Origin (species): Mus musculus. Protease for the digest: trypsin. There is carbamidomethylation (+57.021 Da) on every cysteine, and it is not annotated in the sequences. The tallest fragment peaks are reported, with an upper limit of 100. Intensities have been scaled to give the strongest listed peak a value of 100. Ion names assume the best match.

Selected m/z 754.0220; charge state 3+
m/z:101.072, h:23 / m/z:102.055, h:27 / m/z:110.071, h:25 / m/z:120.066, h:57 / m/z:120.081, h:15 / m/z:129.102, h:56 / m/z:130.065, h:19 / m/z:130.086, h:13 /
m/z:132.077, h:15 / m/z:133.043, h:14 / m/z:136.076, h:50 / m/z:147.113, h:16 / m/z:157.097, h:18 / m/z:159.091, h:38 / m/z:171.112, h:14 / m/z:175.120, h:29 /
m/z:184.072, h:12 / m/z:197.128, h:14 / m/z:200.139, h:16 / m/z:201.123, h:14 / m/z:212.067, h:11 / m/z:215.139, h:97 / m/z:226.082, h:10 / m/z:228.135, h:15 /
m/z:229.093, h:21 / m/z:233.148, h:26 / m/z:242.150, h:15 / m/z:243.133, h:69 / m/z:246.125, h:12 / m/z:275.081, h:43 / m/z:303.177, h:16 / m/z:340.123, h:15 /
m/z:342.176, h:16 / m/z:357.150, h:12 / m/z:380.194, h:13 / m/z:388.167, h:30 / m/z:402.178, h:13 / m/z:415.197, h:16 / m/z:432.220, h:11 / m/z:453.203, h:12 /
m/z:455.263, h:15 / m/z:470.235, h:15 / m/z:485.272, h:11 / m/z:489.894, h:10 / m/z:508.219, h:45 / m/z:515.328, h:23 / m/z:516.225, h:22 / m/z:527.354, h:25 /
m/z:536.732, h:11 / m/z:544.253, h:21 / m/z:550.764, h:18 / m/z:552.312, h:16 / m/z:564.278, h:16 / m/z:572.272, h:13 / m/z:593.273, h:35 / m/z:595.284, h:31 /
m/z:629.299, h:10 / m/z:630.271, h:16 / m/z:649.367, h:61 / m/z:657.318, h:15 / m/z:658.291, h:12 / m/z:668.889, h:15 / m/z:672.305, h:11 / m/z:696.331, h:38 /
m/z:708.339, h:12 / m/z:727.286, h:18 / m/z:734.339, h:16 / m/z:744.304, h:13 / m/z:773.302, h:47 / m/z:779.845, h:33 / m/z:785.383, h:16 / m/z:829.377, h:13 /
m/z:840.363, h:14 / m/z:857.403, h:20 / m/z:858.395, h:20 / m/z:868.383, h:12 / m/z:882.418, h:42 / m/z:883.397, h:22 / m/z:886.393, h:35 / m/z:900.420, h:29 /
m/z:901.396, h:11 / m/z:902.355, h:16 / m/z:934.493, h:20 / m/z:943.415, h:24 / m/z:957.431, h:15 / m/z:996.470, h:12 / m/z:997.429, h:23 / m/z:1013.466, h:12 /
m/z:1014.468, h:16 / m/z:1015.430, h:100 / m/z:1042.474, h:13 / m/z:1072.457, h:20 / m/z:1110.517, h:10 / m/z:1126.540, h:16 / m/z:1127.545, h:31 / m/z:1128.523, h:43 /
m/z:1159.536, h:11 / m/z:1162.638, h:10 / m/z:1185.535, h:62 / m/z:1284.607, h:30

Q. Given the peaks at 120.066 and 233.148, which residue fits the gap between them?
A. A residue mass of 113.084, that of leucine or isoleucine (L/I), matches the observed gap of 113.082.

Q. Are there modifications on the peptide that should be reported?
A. No modification to report.

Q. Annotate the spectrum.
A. 1015.430 is b10 | 215.139 is a2 | 243.133 is b2 | 1185.535 is b12 | 120.066 is y1 | 508.219 is b10 2+ | 1128.523 is b11 | 593.273 is b12 2+ | 779.845 is b15 2+ | 1284.607 is b13 | 388.167 is int NCL | 900.420 is b9 | 102.055 is y1-H2O | 233.148 is y2 | 997.429 is b10-H2O | 101.072 is imm(Q) | 516.225 is int NCLQ | 1014.468 is b19 2+ | 342.176 is int NNL | 785.383 is b8 | 957.431 is b18 2+ | 470.235 is int LQNN | 657.318 is b7 | 133.043 is imm(C(cam)) | 402.178 is int CLQ | 572.272 is y5-NH3 | 357.150 is int QNN | 485.272 is b5 | 1110.517 is b11-H2O

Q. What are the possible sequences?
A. LEGGKGDQDDLGVNCLQNNLT
How sure: firm
Competing matches: none in contention

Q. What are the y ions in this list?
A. y1 and y2.